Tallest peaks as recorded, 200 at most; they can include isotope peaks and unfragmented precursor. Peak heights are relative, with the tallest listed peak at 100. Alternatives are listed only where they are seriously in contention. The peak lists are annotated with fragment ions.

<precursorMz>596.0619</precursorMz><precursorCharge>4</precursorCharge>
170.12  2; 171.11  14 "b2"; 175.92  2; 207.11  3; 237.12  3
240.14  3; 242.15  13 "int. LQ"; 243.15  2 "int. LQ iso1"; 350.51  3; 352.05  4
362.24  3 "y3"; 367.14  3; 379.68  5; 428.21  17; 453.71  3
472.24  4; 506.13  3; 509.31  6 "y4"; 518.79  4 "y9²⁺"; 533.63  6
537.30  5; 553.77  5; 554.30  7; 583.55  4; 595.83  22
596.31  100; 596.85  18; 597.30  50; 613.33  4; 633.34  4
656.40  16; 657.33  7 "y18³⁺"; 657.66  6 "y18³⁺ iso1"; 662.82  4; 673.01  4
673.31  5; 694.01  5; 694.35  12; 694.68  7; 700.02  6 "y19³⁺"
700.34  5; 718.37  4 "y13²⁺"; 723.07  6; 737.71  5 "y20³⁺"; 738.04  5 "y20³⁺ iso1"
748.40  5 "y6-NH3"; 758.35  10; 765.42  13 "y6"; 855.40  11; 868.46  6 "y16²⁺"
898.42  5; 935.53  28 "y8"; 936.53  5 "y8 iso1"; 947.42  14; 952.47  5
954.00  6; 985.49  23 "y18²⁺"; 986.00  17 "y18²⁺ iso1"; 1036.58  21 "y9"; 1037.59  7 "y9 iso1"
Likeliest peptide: AVLQSM[Oxidation]SGRDGNITGIQQFSKK, 90%
Mods: oxidation on M6; Calculated monoisotopic mass: 2380.2169 Da; Bonds covered: 10 of 21; Measured neutral mass: 2380.218 Da

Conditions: Derived from Homo sapiens. The sample: strain: U2OS; treatment: hydroxyurea; time: 2 h; extract: His10-SUMO-2 conjugate purification (denaturing). Cleavage enzyme: trypsin. Fragmentation = HCD.